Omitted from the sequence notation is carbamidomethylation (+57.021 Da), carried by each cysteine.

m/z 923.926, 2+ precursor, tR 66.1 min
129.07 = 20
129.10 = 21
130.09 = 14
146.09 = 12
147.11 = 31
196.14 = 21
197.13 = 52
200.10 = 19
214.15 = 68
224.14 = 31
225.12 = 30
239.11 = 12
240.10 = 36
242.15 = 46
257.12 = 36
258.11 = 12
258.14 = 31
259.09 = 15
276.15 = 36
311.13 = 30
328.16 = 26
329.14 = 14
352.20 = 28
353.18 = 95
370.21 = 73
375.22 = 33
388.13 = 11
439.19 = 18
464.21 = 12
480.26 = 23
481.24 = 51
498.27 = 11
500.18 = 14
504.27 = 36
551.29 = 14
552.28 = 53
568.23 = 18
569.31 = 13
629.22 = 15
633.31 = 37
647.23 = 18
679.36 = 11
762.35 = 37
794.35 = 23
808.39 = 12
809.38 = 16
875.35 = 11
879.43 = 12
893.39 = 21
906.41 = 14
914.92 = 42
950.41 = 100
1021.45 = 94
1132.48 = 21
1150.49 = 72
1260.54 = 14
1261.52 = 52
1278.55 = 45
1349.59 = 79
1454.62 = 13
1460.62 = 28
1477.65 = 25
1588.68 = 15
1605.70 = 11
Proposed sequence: QLQQAQEAGMEEEVEK
Estimated confidence: firm, 99%
Other possibilities: n/a
PTMs: none
Theoretical neutral mass: 1845.8415 Da
Organism: Mus musculus
Observed mass: 1845.837 Da
Residues the ladder does not order: Q1-L2
Fragment matches:
147.11: y(1)
276.15: y(2)
375.22: y(3)
504.27: y(4)
633.31: y(5)
762.35: y(6)
893.39: y(7)
950.41: y(8)
1021.45: y(9)
1150.49: y(10)
1278.55: y(11)
1349.59: y(12)
1477.65: y(13)
1605.70: y(14)
242.15: b(2)
370.21: b(3)
498.27: b(4)
129.10: y(1)-H2O
130.09: y(1)-NH3
258.14: y(2)-H2O
1132.48: y(10)-H2O
1260.54: y(11)-H2O
1261.52: y(11)-NH3
1460.62: y(13)-NH3
1588.68: y(14)-NH3
794.35: y(14)-H2O++
224.14: b(2)-H2O
225.12: b(2)-NH3
352.20: b(3)-H2O
353.18: b(3)-NH3
480.26: b(4)-H2O
481.24: b(4)-NH3
551.29: b(5)-H2O
552.28: b(5)-NH3
808.39: b(7)-H2O
809.38: b(7)-NH3
879.43: b(8)-H2O
1454.62: b(13)-H2O
214.15: a(2)
914.92: prec-H2O++
129.07: int AG
200.10: int QA
240.10: int QE-H2O
257.12: int QQ
258.11: int QE
259.09: int EE
311.13: int AQE-H2O
328.16: int QQA
329.14: int AQE
388.13: int EEE

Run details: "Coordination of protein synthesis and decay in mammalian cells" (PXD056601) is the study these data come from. Organism(s): Mus musculus. Proteins were cut into peptides with trypsin. Fragment spectra were generated by HCD and measured on Orbitrap Exploris 480.